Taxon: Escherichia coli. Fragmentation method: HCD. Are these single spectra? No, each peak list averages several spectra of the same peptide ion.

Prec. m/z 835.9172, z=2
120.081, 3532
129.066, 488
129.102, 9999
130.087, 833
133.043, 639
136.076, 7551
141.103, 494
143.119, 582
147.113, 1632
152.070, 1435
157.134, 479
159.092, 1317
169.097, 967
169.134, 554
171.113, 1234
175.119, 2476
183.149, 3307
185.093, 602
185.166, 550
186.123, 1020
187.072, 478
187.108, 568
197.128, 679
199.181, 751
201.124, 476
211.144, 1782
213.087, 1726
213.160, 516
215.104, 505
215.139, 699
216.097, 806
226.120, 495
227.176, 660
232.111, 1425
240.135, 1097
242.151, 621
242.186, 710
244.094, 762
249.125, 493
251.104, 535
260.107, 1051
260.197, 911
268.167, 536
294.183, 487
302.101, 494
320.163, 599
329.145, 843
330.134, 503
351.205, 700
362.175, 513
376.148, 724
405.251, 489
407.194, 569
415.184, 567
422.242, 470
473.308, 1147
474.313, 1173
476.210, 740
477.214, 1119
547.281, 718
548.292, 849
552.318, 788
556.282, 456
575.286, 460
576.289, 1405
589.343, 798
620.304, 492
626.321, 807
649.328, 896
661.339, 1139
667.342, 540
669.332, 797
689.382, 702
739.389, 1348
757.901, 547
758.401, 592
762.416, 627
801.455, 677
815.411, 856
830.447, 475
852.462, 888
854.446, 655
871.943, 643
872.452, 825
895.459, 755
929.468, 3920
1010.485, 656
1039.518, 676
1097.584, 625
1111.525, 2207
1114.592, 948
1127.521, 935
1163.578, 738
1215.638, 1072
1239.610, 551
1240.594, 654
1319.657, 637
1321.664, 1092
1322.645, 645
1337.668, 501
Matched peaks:
mz,ion
136.076,Imm-Y
175.119,y_1
1111.525,y_9
171.113,b_2
661.339,b_6
649.328,y_5-H2O
669.332,y_11++
552.318,y_4
895.459,y_7
547.281,y_9-H2O++
1010.485,y_8
1240.594,y_10
1319.657,y_11-H2O
762.416,y_6-H2O
143.119,a_2
667.342,y_5
1337.668,y_11
556.282,y_9++
Match: LGYPI[+15.9949]TDDLDIYTR
Certainty: very strong
PTMs: oxidation on I5; Chemical formula: C75H115N17O26; Theoretical neutral mass: 1669.8199 Da; Organism: Escherichia coli